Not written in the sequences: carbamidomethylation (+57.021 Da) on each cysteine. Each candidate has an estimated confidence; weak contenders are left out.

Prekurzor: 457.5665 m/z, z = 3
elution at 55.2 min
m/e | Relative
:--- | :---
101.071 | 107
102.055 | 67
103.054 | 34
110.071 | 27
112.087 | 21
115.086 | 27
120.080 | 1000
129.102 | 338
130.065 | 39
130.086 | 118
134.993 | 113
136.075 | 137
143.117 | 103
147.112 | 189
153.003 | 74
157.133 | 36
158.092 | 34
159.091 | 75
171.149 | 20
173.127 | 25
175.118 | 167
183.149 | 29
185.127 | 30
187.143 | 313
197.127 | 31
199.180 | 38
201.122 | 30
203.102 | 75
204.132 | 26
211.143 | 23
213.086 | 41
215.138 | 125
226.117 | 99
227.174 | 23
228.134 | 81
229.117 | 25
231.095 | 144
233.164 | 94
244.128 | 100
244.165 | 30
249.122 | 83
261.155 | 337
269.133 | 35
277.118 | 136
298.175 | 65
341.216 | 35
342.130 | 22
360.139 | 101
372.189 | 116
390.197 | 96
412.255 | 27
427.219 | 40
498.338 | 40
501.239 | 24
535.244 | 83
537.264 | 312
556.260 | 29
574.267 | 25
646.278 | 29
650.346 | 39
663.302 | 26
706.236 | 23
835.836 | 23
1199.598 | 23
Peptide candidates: {"TLTEEFIFENK": "almost certain, 99%"}
Molecular formula: C63H95N13O21 | Monoisotopic mass: 1369.6765 Da | Matched intensity: 68% | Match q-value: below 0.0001 | From protein: Uncharacterized protein (PTTT1_LOCUS765, A0A8J9WZ54) | Protein positions: 146-156 | Residues whose order the peaks leave open: T1-L2, T3-E5
Labelled peaks:
m/z 102.055: E immonium
m/z 120.080: F immonium
m/z 129.102: y1-H2O
m/z 130.086: y1-NH3
m/z 147.112: y1
m/z 187.143: a2
m/z 197.127: b2-H2O
m/z 203.102: internal TE-CO
m/z 213.086: internal TE-H2O
m/z 215.138: b2
m/z 231.095: internal TE
m/z 244.128: y2-NH3
m/z 249.122: internal EF-CO
m/z 261.155: y2
m/z 269.133: y4++
m/z 277.118: internal EF
m/z 298.175: b3-H2O
m/z 342.130: internal TEE-H2O
m/z 360.139: internal TEE
m/z 372.189: y3-H2O
m/z 390.197: y3
m/z 427.219: b4-H2O
m/z 537.264: y4
m/z 556.260: b5-H2O
m/z 574.267: b5
m/z 650.346: y5

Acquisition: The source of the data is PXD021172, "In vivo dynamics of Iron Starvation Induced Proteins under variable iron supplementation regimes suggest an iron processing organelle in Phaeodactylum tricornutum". Sample source (organism): Phaeodactylum tricornutum. The sample: material: cells. Proteins were proteolysed with trypsin. The mass spectrometer used for acquisition was Q Exactive Plus.